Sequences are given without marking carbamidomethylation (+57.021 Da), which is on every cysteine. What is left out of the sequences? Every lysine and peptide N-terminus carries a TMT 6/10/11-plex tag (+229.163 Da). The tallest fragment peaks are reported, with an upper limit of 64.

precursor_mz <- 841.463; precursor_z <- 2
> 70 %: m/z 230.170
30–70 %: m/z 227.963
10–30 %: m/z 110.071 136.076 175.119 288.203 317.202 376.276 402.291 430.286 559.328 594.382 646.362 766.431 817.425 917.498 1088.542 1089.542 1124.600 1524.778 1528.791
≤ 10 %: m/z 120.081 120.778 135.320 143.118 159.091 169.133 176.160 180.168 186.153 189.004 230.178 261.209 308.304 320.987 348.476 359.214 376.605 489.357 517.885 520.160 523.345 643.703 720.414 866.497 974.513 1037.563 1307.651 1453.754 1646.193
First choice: SIESGNVGDAFK
Match confidence: 0.99
Mods: only the fixed ones
Intensity explained: 47%
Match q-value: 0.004
Taxon: Drosophila melanogaster
Precursor neutral mass: 1680.911 Da
Order taken from the database: G5-N6, G8-D9
Ion assignments: whole tag at 230.170, y3 at 594.382, y1 at 376.276, b1 at 317.202, b6 at 817.425, b3 at 559.328, y5 at 766.431, b2 at 430.286, a2 at 402.291, b9 isotope at 1089.542, b9 at 1088.542, b4 at 646.362, y2 at 523.345, imm F at 120.081

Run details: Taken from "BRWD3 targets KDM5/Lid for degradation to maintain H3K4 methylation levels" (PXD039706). Origin (species): Drosophila melanogaster. Sample conditions: material: embryos; time: 18-24 h after egg laying; extract: anti-HA immunoprecipitation; mixed conditions: BRWD3-HA IP and Oregon-R control IP, 3 replicates each. Protease: trypsin. Acquisition details: instrument Orbitrap Fusion, fragmentation HCD.